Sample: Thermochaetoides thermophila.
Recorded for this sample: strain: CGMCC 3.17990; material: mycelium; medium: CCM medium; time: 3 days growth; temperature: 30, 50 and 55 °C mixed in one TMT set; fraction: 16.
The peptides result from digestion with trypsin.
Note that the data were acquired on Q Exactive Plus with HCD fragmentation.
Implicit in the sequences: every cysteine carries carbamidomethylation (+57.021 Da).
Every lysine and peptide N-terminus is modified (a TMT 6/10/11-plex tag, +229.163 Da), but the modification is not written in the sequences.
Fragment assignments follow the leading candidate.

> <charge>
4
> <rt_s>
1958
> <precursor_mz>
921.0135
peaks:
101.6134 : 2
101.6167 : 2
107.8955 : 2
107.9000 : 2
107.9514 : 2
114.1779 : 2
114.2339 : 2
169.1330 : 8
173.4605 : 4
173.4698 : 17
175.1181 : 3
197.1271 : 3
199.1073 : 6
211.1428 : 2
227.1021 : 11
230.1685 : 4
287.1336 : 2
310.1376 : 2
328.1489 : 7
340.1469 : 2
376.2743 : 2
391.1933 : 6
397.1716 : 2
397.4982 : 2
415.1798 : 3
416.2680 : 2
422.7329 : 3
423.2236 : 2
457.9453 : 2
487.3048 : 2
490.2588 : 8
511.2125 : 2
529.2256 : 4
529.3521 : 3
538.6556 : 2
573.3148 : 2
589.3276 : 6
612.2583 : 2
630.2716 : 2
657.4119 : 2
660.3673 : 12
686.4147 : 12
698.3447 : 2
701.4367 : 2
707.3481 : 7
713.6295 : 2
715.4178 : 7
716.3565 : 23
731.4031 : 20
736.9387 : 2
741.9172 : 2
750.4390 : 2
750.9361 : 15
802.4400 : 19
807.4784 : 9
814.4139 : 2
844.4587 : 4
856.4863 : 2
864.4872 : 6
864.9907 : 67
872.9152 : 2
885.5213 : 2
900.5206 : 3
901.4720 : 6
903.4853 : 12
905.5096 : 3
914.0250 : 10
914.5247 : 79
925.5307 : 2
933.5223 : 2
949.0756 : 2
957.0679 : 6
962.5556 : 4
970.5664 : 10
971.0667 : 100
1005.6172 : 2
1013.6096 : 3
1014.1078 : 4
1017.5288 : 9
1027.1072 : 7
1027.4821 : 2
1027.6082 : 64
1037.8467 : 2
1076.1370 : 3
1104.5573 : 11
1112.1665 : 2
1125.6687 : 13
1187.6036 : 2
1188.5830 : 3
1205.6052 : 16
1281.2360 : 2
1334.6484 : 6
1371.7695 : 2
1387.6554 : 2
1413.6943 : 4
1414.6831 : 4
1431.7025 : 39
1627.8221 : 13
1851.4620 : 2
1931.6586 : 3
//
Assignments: 175.1181 (y1) | 391.1933 (y3) | 490.2588 (y4) | 589.3276 (y5) | 660.3673 (y6) | 731.4031 (y7) | 802.4400 (y8) | 903.4853 (y9) | 1017.5288 (y10) | 1104.5573 (y11) | 1205.6052 (y12) | 1334.6484 (y13) | 1431.7025 (y14) | 716.3565 (y14++) | 1627.8221 (y16) | 814.4139 (y16++) | 416.2680 (b2) | 529.3521 (b3) | 715.4178 (b5) | 844.4587 (b6) | 901.4720 (b7) | 686.4147 (b9++) | 750.9361 (b10++) | 807.4784 (b11++) | 864.9907 (b12++) | 914.5247 (b13++) | 971.0667 (b14++) | 1027.6082 (b15++) | 1076.1370 (b16++) | 1125.6687 (b17++) | 287.1336 (y2-NH3) | 1187.6036 (y12-H2O) | 1188.5830 (y12-NH3) | 1413.6943 (y14-H2O) | 1414.6831 (y14-NH3) | 707.3481 (y14-H2O++) | 856.4863 (b12-NH3++) | 905.5096 (b13-H2O++) | 962.5556 (b14-NH3++) | 169.1330 (internal PV-CO) | 197.1271 (internal PV) | 199.1073 (internal PE-CO) | 211.1428 (internal IP) | 227.1021 (internal PE) | 310.1376 (internal PET-H2O) | 328.1489 (internal PET) | 415.1798 (internal PETS) | 423.2236 (internal PVPE) | 487.3048 (internal KE) | 529.2256 (internal PETSN) | 630.2716 (internal PETSNT) | 657.4119 (internal EGLK) | 230.1685 (tag ion)
Plausible peptides:
1. SVLGEEGLKEIDVIIPVPETSNTAAAVVSER	confident
Calculated mass: 3680.0290 Da
Precursor mass error: -1.1 ppm
Bonds covered: 26 of 30
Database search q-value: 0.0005
Protein match: Amidophosphoribosyltransferase (CTHT_0062440, G0SE51)
Location: 296-326
Neutral mass: 3680.025 Da